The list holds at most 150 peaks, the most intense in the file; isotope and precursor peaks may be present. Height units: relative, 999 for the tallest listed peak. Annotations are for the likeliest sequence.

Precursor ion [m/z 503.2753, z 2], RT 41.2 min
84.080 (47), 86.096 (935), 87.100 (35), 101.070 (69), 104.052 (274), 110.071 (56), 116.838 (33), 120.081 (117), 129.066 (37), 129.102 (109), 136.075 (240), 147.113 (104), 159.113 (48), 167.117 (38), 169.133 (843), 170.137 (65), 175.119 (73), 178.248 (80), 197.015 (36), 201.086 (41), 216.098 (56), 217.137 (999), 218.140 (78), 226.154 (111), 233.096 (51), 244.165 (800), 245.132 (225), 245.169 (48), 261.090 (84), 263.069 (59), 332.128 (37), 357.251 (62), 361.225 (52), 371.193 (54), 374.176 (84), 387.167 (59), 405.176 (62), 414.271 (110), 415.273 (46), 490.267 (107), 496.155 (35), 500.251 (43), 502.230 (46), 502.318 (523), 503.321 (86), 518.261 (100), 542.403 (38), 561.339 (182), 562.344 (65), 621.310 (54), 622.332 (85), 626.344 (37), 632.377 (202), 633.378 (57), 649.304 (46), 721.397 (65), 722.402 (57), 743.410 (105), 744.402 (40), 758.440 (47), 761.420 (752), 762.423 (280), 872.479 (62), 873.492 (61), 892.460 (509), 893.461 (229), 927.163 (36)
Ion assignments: a2 217.137, immonium L/I 86.096, y2 244.165, y7 761.420, y8 892.460, y7 iso1 762.423, immonium M 104.052, y8 iso1 893.461, b2 245.132, y6 632.377, y5 561.339, immonium F 120.081, y2-H2O 226.154, y4 414.271, y1-H2O 129.102, y7-H2O 743.410, y1 147.113, ME internal 261.090, b3 374.176, a2 iso1 218.140, y5 iso1 562.344, y3 357.251, EAFG internal 405.176, y6 iso1 633.378, a6 621.310, ME-CO internal 233.096, y2 iso1 245.169, immonium K-NH3 84.080, y4 iso1 415.273, b6 649.304, EA internal 201.086, MEA internal 332.128, immonium L/I iso1 87.100
Match: IMEAFGLPK (99%)
Elemental formula: C47H76N10O12S; Calculated mass: 1004.5365 Da; Mass error: -0.4 ppm; Cleavages seen: 8 of 8; Measured neutral mass: 1004.536 Da; Stretches of unproven order: none

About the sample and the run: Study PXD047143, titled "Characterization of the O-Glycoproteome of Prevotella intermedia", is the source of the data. Species sampled: Prevotella intermedia ATCC 25611 = DSM 20706. Enzyme: trypsin. For these measurements the instrument was Orbitrap Fusion Lumos.